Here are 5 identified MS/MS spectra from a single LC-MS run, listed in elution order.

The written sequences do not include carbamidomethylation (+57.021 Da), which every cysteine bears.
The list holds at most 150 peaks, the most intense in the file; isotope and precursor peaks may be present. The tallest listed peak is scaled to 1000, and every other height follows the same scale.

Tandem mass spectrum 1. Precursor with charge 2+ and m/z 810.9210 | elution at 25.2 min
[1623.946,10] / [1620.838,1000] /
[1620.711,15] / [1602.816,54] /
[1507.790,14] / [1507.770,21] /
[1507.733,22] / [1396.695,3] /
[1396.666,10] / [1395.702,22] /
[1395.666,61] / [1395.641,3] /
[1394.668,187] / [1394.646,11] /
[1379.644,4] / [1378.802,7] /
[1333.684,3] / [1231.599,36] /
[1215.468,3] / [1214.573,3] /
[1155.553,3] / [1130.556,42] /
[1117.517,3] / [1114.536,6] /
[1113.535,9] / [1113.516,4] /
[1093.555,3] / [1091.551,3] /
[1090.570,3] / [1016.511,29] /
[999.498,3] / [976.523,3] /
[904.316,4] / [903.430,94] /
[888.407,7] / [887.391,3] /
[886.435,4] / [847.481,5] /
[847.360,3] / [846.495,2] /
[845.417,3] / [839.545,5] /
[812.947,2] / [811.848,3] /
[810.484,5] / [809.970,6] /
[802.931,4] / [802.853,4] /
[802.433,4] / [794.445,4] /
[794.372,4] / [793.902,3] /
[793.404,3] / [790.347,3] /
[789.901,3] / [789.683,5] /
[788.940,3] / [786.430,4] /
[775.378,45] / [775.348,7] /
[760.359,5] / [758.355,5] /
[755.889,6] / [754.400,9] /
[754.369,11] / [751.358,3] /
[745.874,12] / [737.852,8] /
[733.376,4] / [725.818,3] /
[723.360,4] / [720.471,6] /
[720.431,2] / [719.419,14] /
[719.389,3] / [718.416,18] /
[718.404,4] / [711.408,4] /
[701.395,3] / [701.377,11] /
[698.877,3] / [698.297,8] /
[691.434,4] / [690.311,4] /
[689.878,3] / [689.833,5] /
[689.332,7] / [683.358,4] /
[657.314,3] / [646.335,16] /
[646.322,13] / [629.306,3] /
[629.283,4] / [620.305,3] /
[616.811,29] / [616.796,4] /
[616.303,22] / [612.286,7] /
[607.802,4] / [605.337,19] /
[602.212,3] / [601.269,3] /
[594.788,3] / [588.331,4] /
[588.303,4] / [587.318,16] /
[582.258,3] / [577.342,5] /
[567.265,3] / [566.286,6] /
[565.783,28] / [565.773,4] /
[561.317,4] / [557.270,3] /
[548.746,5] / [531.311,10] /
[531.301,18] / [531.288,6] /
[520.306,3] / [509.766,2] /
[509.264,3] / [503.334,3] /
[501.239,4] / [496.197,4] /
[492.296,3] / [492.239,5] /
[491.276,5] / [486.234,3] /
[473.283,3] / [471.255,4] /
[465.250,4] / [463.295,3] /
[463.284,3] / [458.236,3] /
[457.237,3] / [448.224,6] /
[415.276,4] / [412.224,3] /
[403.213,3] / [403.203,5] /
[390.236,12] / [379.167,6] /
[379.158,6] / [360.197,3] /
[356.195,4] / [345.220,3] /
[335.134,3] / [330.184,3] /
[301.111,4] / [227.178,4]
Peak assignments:
403.203  y3 +NNR
531.301  y4 +K
646.322  y5 +D
775.378  y6 +E
903.430  y7 +Q
1016.511  y8 +I
1130.556  y9 +N
565.783  y9^2+
1231.599  y10 +T
616.303  y10^2+
1394.668  y11 +Y
1507.733  y12 +I
754.369  y12^2+
227.178  b2 +II
390.236  b3 +Y
605.337  b5 +TN
718.416  b6 +I
629.306  y5-NH3
758.355  y6-NH3
999.498  y8-NH3
1113.535  y9-NH3
557.270  y9-NH3^2+
1214.573  y10-NH3
607.802  y10-NH3^2+
689.332  y11-NH3^2+
745.874  y12-NH3^2+
473.283  b4-H2O
587.318  b5-H2O
588.303  b5-NH3
701.377  b6-NH3
1620.838  p
356.195  internal NIQ
379.158  internal YTN
566.286  y9^2+ iso1
689.833  y11-NH3^2+ iso1
719.419  b6 iso1
1114.536  y9-NH3 iso1
1395.666  y11 iso1
1396.666  y11 iso2
Possible sequences: {"IIYTNIQEDKNNR": 0.99}
Formula: C69H113N21O24
Order not fixed by the main ion series: N11-R13

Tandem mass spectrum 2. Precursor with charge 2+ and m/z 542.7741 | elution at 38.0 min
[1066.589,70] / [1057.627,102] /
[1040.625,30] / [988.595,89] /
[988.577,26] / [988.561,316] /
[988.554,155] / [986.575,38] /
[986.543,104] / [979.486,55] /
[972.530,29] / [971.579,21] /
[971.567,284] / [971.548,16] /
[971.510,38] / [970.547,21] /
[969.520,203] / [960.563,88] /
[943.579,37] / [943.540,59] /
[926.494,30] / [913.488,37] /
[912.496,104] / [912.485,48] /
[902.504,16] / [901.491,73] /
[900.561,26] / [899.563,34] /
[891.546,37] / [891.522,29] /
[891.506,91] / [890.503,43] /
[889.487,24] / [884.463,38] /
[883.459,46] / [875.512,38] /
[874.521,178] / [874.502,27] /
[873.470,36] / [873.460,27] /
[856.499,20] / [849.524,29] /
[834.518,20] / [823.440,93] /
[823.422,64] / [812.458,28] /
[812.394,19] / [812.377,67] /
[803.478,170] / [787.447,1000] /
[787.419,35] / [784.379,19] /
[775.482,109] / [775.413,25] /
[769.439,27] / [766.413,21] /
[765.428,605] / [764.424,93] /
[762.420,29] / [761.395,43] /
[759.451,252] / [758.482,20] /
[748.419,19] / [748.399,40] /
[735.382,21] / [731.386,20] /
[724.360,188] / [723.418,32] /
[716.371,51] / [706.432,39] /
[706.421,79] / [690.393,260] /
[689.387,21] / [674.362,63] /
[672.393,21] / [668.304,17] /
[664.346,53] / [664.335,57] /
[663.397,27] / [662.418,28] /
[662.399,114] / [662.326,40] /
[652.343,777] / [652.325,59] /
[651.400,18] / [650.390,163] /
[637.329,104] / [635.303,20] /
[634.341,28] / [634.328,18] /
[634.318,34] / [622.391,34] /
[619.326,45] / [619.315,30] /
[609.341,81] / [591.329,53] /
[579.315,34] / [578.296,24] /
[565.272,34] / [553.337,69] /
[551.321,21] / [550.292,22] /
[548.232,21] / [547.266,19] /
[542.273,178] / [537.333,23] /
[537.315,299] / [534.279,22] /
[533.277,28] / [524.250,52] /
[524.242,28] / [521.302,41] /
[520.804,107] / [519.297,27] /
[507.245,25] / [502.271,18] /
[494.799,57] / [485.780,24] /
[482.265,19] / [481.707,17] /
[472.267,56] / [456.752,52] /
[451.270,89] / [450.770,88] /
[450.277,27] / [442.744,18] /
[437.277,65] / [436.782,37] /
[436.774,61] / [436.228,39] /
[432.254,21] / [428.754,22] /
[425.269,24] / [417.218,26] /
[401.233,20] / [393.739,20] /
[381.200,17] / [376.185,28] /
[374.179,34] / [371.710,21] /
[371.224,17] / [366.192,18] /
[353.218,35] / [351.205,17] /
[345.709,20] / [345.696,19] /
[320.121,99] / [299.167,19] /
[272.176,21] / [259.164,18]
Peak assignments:
537.315  y4
652.343  y5 +D
765.428  y6 +L
912.496  y7 +F
456.752  y7^2+
969.520  y8 +G
320.121  b3 +DGF
548.232  b5 +LD
634.328  y5-H2O
748.399  y6-NH3
376.185  internal FLD
Possible sequences: {"DGFLDSFRK": 0.99}
Formula: C49H73N13O15
Order not fixed by the main ion series: S6-K9

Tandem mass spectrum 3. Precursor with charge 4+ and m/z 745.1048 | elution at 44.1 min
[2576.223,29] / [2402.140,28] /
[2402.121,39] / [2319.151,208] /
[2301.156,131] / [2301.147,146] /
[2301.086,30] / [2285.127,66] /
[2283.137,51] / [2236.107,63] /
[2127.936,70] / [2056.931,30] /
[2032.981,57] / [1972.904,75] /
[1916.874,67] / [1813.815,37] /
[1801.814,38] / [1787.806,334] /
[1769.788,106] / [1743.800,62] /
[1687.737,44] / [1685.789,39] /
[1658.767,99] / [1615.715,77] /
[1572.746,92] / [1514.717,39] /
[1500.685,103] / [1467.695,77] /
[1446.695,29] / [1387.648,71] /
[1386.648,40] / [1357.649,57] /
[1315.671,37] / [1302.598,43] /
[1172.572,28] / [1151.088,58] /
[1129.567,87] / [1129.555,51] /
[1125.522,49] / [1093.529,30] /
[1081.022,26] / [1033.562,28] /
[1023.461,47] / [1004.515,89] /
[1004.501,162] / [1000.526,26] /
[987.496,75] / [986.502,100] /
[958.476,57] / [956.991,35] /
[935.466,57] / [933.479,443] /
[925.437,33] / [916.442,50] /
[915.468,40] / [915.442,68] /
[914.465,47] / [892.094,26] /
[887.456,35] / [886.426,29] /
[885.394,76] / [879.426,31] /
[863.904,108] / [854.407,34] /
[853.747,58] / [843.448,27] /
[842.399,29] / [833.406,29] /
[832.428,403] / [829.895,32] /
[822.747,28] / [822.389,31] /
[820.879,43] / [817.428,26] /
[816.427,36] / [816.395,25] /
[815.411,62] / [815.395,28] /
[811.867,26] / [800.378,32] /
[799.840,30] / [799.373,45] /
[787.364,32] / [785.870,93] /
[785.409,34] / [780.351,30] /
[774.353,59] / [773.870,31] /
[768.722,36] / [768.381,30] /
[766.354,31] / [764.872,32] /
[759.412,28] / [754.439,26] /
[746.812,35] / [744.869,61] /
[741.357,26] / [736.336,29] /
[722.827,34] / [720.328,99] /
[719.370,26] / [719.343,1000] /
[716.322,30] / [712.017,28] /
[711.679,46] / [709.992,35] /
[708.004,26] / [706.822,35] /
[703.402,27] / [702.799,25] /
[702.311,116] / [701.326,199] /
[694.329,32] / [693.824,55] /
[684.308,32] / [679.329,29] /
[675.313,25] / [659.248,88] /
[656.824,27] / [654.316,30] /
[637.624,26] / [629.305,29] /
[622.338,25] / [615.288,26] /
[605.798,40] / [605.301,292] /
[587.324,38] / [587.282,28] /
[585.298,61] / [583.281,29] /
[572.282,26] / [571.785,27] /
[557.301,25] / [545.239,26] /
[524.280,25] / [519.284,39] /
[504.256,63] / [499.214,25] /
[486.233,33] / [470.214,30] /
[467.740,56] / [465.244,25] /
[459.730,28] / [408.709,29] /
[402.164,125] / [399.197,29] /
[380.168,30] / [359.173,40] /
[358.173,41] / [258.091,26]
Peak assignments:
504.256  y4
605.301  y5 +T
719.343  y6 +N
832.428  y7 +L
933.479  y8 +T
1004.515  y9 +A
2319.151  y21
2576.223  y23 +PC
402.164  b4
499.214  b5 +P
659.248  b6 +C
1302.598  b12
1500.685  b14 +PT
1658.767  b16 +SA
829.895  b16^2+
1787.806  b17 +E
701.326  y6-H2O
702.311  y6-NH3
815.411  y7-NH3
986.502  y9-H2O
1172.572  y10-H2O
879.426  y16-NH3^2+
956.991  y17-H2O^2+
2301.147  y21-H2O
1151.088  y21-H2O^2+
820.879  b16-H2O^2+
1769.788  b17-H2O
885.394  b17-H2O^2+
2127.936  b20-H2O
258.091  internal PC
359.173  internal WAT
987.496  y9-H2O iso1
Possible sequences: {"TANDPCPSGFRVPTSAEWATLNTNNTR": 0.90}
Formula: C125H193N39O44S
Order not fixed by the main ion series: T1-D4, P7-V12, P13-T14, S15-A16, N24-R27

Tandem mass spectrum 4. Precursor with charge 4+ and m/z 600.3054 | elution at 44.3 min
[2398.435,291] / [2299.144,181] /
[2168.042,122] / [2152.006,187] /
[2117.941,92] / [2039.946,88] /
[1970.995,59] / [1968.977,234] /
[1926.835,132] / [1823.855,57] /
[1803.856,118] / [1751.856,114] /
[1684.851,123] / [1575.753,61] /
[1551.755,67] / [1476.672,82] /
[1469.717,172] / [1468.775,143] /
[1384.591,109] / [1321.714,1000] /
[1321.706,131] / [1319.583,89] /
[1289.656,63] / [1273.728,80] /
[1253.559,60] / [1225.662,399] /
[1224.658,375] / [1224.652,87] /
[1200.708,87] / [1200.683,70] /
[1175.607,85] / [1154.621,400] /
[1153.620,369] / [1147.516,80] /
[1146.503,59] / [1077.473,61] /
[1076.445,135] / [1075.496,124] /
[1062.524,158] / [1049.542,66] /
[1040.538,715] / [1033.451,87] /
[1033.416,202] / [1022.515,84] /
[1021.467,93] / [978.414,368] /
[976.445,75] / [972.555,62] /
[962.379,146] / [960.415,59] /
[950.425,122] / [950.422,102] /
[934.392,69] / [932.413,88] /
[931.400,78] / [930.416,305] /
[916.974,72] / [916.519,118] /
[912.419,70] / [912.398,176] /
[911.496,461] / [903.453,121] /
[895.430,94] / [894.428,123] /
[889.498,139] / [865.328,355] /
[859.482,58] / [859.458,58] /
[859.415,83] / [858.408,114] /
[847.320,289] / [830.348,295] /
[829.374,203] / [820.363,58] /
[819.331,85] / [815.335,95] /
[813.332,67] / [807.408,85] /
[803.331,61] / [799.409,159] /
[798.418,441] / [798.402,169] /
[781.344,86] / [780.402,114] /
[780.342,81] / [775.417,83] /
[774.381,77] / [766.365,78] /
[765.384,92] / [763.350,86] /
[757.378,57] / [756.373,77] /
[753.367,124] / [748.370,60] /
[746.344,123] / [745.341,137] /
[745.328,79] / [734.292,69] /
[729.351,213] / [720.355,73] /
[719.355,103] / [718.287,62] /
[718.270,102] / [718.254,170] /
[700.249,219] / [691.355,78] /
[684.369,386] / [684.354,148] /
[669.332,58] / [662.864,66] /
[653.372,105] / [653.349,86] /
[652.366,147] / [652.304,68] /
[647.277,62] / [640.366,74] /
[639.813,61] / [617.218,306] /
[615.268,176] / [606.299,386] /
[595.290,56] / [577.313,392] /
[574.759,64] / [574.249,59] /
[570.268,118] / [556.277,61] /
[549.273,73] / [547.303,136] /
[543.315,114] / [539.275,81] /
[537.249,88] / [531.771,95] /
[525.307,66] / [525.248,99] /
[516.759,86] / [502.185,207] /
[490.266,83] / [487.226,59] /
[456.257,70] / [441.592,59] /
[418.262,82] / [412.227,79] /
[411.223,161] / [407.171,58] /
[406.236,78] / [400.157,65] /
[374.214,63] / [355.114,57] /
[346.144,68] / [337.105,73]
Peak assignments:
418.262  y4
547.303  y5 +E
684.369  y6 +H
798.418  y7 +N
911.496  y8 +I
456.257  y8^2+
1040.538  y9 +E
1153.620  y10 +I
577.313  y10^2+
1224.658  y11 +A
1321.714  y12 +P
1468.775  y13 +F
490.266  y13^3+
1684.851  y15 +DT
1968.977  y17 +HF
729.351  y19^3+ +GC
2299.144  y20 +I
829.374  b7
930.416  b8 +T
1077.473  b9 +F
780.402  y7-H2O
1022.515  y9-H2O
652.366  y12-H2O^2+
2168.042  y19-H2O
912.398  b8-H2O
411.223  internal PAIE
502.185  internal GCHF
412.227  internal PAIE iso1
1154.621  y10 iso1
1225.662  y11 iso1
Possible sequences: {"VIGCHFDTFPAIEINHESALK": 0.99}
Formula: C108H164N28O32S
Order not fixed by the main ion series: G3-C4, H5-F6, S18-K21

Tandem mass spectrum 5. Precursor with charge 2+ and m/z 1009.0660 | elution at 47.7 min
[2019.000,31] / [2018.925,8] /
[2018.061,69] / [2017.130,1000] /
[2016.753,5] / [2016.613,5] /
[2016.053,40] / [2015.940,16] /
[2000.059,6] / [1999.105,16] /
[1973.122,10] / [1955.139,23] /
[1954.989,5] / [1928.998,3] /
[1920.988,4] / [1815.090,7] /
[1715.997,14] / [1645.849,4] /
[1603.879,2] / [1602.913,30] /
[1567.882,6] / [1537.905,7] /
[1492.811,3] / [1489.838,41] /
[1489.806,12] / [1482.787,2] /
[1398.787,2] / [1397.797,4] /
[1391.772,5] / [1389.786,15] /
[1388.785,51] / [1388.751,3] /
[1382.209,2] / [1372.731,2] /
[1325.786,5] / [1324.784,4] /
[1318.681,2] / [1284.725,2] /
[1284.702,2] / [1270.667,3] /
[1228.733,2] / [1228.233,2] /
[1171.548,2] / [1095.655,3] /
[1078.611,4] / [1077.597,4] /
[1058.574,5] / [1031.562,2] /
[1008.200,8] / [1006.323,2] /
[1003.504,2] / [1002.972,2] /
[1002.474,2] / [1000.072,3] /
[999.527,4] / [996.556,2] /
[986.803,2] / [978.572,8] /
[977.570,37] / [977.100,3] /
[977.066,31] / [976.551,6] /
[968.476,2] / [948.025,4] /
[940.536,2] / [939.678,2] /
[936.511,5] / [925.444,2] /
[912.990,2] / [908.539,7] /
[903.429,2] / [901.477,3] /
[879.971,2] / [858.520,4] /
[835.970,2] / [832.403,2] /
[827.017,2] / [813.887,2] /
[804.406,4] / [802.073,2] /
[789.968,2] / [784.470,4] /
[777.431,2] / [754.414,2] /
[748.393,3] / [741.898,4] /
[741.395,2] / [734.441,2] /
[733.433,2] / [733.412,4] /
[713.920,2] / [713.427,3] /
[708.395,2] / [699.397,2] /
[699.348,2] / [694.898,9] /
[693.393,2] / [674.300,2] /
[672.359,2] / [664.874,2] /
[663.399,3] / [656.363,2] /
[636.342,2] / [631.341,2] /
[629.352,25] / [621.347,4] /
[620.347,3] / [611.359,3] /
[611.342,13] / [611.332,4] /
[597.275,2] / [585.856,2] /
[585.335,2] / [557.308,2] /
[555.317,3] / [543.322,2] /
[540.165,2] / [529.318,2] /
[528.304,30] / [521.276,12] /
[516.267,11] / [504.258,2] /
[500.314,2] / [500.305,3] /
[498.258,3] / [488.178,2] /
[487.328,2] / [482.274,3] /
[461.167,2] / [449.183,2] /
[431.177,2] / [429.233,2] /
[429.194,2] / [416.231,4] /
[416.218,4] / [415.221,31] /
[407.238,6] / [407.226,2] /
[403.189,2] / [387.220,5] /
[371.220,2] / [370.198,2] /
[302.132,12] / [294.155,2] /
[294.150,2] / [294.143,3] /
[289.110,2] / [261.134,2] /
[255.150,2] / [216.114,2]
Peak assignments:
294.150  y2 +M(ox)K
407.238  y3 +I
521.276  y4 +N
620.347  y5 +V
733.433  y6 +I
976.551  y8 +KD
1077.597  y9 +T
1388.785  y12 +PTI
694.898  y12^2+
1489.838  y13 +T
1602.913  y14 +I
1715.997  y15 +I
1815.090  y16 +V
302.132  b3 +SDV
415.221  b4 +I
528.304  b5 +I
629.352  b6 +T
940.536  b9 +PTI
585.335  b11^2+ +TK
1284.702  b12 +D
1397.797  b13 +I
699.397  b13^2+
504.258  y4-NH3
1324.784  y12-CH4SO
611.342  b6-H2O
708.395  b7-H2O
977.066  p-CH4SO^2+
1000.072  p-H2O^2+
2017.130  p
734.441  y6 iso1
977.570  p-CH4SO^2+ iso1
1325.786  y12-CH4SO iso1
1389.786  y12 iso1
Possible sequences: {"SDVIITPTITKDIVNIM(ox)K": 0.90}
Formula: C89H157N21O29S
Order not fixed by the main ion series: S1-D2, P7-I9, M17-K18

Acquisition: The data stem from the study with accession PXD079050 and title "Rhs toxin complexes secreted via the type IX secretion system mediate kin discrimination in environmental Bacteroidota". Sample organism: Chryseobacterium nematophagum. Peptides were produced with trypsin as the protease. The instrument used was timsTOF HT.